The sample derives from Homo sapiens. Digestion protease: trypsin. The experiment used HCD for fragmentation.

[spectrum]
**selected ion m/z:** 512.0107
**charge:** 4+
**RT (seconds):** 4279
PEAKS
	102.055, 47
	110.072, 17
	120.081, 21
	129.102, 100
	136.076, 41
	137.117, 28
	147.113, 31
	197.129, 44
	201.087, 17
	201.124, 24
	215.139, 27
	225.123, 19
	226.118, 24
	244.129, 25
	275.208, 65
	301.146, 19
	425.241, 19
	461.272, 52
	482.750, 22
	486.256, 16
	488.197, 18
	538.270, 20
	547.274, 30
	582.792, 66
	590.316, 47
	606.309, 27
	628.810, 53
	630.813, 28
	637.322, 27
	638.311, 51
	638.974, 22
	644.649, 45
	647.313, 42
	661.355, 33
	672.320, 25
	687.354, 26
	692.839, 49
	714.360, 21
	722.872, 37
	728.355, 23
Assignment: LDKEN(deam)AIDRAEQAEADKK - toss-up; LDKEN(deam)ALDRAEQAEADKK - toss-up
Observed mass: 2044.014 Da
Fragment annotation (first sequence):
immonium E: 102.055
y1-H2O: 129.102
y1: 147.113
int AE: 201.087
a2: 201.124
int DK: 244.129
y2: 275.208
b5++: 301.146
y4: 461.272
b4: 486.256
int DKEN(deam): 488.197
y5: 590.316
y16+++: 606.309
b11++: 628.810
y11++: 630.813
y17+++: 644.649
y6: 661.355
b6: 672.320
y12++: 687.354
b12++: 692.839
y13-NH3++: 714.360
y13++: 722.872
b13++: 728.355